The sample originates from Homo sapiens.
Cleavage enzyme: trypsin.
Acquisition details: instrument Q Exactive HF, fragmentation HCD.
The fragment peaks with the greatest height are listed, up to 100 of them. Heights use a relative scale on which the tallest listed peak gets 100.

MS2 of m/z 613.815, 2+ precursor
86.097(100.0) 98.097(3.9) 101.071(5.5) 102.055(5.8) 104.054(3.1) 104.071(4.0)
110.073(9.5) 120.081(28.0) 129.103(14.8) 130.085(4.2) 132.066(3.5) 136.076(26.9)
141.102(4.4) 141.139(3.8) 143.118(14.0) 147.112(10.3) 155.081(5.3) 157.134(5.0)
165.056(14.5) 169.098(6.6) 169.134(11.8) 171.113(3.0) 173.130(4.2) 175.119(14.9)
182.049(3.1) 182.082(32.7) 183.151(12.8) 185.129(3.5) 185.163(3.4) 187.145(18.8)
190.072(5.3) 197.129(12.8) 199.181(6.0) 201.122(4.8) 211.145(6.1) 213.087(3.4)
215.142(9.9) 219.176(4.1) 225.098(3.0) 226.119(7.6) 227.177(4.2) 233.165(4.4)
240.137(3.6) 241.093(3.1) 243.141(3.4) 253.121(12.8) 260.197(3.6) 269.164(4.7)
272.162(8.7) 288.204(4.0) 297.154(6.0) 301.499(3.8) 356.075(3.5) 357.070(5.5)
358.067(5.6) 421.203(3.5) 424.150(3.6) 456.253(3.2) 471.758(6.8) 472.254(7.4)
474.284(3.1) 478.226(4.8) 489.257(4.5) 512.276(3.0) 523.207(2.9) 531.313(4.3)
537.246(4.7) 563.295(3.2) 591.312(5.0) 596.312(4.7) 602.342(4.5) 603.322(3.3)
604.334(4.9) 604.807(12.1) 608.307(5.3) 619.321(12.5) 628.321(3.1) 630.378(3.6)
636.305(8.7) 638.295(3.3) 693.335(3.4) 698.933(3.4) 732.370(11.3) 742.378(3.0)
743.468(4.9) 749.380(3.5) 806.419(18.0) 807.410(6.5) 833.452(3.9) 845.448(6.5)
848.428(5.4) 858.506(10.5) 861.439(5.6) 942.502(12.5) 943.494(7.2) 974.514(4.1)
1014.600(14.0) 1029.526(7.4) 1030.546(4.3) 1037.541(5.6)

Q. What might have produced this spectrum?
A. LFEM[Oxidation]VLGPAAY (prob. 0.98)

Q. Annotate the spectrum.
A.
  86.097 L/I immonium
  182.082 y1
  120.081 F immonium
  136.076 Y immonium
  806.419 b7
  253.121 y2
  604.807 parent-H2O 2+
  636.305 b5
  226.119 internal-GPA
  297.154 internal-GPAA
  102.055 E immonium
  591.312 y6
  478.226 y5
  537.246 b4
  233.165 a2
  974.514 b9
  421.203 y4
  749.380 b6
  104.054 M immonium

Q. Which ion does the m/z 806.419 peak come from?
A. m/z 806.419 is assigned as b7, that is, the first 7 residues (LFEMVLG), charge 1+.

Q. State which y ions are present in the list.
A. y1, y2, y4, y5 and y6.

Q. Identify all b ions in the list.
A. b4, b5, b6, b7 and b9.